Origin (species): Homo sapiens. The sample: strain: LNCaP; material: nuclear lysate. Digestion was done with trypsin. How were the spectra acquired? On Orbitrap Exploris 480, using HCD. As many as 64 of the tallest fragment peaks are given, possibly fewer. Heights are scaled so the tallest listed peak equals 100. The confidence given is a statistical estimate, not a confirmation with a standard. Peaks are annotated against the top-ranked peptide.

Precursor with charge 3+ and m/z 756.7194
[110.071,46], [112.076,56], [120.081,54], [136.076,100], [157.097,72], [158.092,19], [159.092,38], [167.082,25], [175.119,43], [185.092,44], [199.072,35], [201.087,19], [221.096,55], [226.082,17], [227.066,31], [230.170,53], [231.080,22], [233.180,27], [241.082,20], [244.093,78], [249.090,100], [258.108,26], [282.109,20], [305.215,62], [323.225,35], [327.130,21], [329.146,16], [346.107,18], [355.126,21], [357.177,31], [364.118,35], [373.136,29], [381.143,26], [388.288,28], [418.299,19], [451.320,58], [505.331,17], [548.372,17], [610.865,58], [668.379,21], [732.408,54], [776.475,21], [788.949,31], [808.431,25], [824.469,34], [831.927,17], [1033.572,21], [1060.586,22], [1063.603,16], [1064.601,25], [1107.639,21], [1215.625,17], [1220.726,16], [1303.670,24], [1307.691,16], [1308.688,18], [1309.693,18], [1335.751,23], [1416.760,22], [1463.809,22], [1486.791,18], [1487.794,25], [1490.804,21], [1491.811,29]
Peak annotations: y1 +K[TMTpro] 451.320 | y5 1107.639 | y6 +L 1220.726 | y6(2+) 610.865 | y7 +D 1335.751 | y7(2+) 668.379 | y8 +Q 1463.809 | y8(2+) 732.408 | y9(2+) +I 788.949 | y10(2+) +A 824.469 | b2 +M[Oxidation]T 249.090 | b3 +D 364.118 | y3-17 776.475 | b2-64 185.092 | b2-18 231.080 | b3-18 346.107 | a2 221.096 | QEA internal 329.146 | DQE-18 internal 355.126 | IQD internal 357.177 | DQE internal 373.136 | immonium W 159.092 | tag ion 305.215
Rank 1: M[Oxidation]TDQEAIQDLWQWRK[TMTpro], probability 0.99
Modified residues: oxidation on M1 and a TMTpro tag on K15; Theoretical neutral mass: 2267.1329 Da; Mass error: +1.5 ppm; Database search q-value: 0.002; Protein match: Nucleophosmin (NPM1, P06748); Protein positions: 278-292; Residues the ladder does not order: M1-T2, Q4-E5, W11-R14